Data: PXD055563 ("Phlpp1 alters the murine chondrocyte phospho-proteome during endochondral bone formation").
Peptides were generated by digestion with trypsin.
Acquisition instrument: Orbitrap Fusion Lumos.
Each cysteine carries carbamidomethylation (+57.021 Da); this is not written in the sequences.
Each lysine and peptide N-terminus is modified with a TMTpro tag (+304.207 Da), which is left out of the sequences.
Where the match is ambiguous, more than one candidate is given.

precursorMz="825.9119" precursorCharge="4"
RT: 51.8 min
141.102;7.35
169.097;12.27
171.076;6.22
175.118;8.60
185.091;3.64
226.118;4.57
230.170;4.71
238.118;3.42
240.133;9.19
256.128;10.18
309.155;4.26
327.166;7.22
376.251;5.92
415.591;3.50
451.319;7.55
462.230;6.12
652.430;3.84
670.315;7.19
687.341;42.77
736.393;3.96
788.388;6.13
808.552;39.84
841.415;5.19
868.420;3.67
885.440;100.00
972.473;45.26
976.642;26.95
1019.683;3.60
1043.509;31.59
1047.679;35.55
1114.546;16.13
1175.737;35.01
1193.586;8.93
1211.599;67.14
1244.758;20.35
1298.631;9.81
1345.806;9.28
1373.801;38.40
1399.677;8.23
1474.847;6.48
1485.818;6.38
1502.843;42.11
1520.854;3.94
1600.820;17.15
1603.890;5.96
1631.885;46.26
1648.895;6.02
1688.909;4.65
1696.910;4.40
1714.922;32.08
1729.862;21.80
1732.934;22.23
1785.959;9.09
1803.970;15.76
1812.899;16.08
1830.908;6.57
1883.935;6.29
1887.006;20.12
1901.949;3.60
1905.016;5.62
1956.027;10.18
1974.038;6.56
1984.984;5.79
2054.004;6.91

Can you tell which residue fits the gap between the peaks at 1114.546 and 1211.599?
The residue matching the gap of 97.053 is proline (P), residue mass 97.053.

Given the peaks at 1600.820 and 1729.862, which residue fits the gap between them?
The interval measures 129.042 and matches glutamate (E), residue mass 129.043.

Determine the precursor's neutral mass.
Take the m/z, subtract 1.00728, multiply what remains by 4, and you get 3299.618 Da.

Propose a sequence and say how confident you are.
1) AKPAAQS(+79.97)EEETATSPAASPTPQSAER (99%)

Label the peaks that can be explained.
141.10: internal-PA-CO
169.10: internal-PA
175.12: y1
185.09: internal-SP
226.12: internal-PQ
238.12: internal-SPA-H2O
240.13: internal-PAA
256.13: internal-SPA
309.16: internal-TPQ-H2O
327.17: internal-TPQ
376.25: b1
462.23: y4
670.32: y6-NH3
687.34: y6
736.39: b8 2+
788.39: y7
808.55: b2
868.42: y8-NH3
885.44: y8
972.47: y9
976.64: b4
1019.68: a5
1043.51: y10
1047.68: b5
1114.55: y11
1175.74: b6
1193.59: y12-H2O
1211.60: y12
1244.76: b7-H3PO4
1298.63: y13
1373.80: b8-H3PO4
1399.68: y14
1502.84: b9-H3PO4
1600.82: b9
1631.89: b10-H3PO4
1729.86: b10
1732.93: b11-H3PO4
1803.97: b12-H3PO4
1812.90: b11-H2O
1830.91: b11
1883.94: b12-H2O
1901.95: b12
1905.02: b13-H3PO4
1984.98: b13-H2O

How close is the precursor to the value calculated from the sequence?
The computed m/z is 825.9115; the error is therefore +0.5 ppm.

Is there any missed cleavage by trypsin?
It has none.